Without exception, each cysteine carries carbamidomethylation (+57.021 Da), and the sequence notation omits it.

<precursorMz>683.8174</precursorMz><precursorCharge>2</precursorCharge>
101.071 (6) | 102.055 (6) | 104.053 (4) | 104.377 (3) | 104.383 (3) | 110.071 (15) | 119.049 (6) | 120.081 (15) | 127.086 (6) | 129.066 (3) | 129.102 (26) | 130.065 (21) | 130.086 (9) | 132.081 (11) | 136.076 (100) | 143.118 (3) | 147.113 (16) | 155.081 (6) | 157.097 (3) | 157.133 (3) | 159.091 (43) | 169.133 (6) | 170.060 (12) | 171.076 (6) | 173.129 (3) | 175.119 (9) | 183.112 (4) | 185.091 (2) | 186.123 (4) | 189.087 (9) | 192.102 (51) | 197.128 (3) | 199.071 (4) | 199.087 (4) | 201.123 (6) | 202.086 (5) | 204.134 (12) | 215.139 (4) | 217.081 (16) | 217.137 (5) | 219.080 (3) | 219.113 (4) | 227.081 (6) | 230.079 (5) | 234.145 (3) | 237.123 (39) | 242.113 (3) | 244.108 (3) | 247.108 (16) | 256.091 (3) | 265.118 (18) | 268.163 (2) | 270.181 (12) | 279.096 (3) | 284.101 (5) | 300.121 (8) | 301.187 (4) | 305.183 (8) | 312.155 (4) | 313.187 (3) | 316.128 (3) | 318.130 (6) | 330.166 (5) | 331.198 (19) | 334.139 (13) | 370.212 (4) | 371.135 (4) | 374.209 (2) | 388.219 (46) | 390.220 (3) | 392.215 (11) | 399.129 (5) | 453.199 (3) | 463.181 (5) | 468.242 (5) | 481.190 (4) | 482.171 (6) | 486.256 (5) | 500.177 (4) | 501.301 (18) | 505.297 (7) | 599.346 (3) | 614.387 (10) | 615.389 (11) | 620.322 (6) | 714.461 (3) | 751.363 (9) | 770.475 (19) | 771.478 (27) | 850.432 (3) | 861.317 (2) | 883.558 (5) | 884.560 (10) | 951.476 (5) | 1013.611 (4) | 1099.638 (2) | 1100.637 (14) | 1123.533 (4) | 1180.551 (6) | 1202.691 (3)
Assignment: WGGDTVMDLSTGK - 99%
PTMs: none
Calculated mass: 1365.6235 Da
Backbone bonds with an ion: 11 of 12
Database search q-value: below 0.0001
Source protein: Phosphomethylpyrimidine synthase (thiC, Q7WQM6)
Residues: 265-277
Measured neutral mass: 1365.620 Da
Peaks accounted for: M immonium (104.05) | y1-H2O (129.10) | y1-NH3 (130.09) | y1 (147.11) | W immonium (159.09) | y2-H2O (186.12) | y2 (204.13) | b2 (244.11) | y3 (305.18) | y4 (392.22) | y5 (505.30) | y6 (620.32) | y7 (751.36) | y8 (850.43) | y9 (951.48) | y11 (1123.53) | y12 (1180.55)
Probably co-isolated: YTSEIGVIIGPSK (2+, m/z 682.38): y2 (234.15) | b2 (265.12) | y3 (331.20) | y4 (388.22) | b4 (481.19) | y5 (501.30) | y6 (614.39) | y8 (770.48) | y9 (883.56) | y11 (1099.64)

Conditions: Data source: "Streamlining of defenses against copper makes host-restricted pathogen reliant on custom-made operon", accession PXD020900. Organism: Bordetella bronchiseptica. Experimental condition: material: cells; medium: Stainer-Scholte medium. Digestion protease: trypsin. The mass spectrometer was Q Exactive.